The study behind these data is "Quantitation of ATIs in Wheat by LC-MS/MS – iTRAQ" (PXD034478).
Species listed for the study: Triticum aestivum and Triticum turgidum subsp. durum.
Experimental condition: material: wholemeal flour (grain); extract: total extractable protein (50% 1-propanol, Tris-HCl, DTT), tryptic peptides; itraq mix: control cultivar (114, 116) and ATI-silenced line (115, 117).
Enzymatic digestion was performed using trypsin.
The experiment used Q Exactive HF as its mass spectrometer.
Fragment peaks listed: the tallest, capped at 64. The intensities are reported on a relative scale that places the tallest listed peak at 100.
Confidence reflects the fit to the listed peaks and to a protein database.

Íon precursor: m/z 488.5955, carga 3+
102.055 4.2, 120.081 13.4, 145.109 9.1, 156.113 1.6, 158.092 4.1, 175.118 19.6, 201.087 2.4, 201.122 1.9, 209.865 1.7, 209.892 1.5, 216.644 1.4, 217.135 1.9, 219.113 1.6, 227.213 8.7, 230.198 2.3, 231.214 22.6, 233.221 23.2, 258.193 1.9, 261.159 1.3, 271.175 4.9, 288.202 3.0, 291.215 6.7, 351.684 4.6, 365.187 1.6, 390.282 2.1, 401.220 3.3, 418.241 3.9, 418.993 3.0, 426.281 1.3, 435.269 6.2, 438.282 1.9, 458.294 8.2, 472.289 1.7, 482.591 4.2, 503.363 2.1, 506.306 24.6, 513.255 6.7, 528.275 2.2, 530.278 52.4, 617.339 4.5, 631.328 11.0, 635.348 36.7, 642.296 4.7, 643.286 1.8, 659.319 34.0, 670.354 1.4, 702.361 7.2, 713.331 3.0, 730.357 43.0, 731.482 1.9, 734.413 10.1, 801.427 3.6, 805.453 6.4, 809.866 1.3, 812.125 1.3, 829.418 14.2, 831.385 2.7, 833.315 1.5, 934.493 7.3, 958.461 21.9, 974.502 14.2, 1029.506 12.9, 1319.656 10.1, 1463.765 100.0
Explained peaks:
precursor 1463.765
b4 530.278
b6 730.357
y5 635.348
b5 659.319
y4 506.306
b8 958.461
y1 175.118
b7 829.418
imm(F) 120.081
b9 1029.506
a5 631.328
y6 734.413
cleaved tag 145.109
y8 934.493
a6 702.361
b4-NH3 513.255
y7 805.453
y3 435.269
y2-NH3 271.175
b5-NH3 642.296
y5-H2O 617.339
imm(E) 102.055
precursor-H2O^3+ 482.591
y1-NH3 158.092
y3-NH3 418.241
a7 801.427
y2 288.202
b6-NH3 713.331
internal EA 201.087
internal AF 219.113
internal FL 261.159
Peptide: [iTRAQ4plex]-GRGDEAVEAFLR 0.99
Calculated monoisotopic mass: 1462.7650 Da
Error: -0.2 ppm
Share of listed intensity explained: 77%
Backbone bonds with an ion: 8 of 11